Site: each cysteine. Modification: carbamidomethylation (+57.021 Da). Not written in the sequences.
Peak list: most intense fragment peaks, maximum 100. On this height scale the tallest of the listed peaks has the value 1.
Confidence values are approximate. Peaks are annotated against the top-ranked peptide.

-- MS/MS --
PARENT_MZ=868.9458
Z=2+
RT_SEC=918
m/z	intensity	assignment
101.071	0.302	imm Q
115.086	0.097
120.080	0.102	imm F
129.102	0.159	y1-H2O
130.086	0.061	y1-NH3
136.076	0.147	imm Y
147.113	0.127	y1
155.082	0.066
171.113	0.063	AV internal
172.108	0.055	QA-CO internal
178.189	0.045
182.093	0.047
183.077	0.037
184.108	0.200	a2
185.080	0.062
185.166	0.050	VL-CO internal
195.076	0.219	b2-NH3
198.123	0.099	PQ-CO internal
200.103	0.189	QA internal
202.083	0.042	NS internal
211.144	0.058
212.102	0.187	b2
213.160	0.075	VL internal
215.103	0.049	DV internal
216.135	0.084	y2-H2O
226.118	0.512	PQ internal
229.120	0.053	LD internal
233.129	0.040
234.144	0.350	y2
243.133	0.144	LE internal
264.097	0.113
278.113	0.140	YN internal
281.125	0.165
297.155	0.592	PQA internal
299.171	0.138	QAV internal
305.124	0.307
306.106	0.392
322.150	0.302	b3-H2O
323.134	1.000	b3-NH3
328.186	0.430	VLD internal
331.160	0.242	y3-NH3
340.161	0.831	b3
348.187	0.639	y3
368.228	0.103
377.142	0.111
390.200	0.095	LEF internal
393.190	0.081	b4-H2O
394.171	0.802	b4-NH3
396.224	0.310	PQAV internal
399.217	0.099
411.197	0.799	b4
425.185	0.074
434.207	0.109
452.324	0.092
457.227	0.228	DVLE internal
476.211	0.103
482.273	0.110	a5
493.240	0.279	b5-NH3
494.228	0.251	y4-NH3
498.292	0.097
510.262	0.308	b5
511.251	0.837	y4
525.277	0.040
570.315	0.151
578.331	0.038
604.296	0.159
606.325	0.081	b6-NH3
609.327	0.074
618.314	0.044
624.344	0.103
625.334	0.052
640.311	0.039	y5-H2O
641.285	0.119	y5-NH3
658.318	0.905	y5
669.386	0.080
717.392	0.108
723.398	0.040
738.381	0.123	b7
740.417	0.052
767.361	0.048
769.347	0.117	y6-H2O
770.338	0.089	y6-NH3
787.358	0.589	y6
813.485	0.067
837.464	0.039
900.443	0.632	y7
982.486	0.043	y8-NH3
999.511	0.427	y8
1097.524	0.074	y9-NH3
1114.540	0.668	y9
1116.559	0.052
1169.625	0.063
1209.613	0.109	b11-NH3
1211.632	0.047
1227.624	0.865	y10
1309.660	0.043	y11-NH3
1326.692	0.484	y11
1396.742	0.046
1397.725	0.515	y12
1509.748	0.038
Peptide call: NPQAVLDVLEFYNSK - firm
Calculated mass: 1735.8781 Da | Bonds covered: 13 of 14 | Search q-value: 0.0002 | Order not shown by the fragments: N1-P2

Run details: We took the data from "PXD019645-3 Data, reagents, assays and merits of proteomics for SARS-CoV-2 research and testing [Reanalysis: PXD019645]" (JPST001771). Conditions of this sample: material: cells. Enzymatic digestion was performed using trypsin. Mass spectrometer used: Orbitrap Fusion Lumos.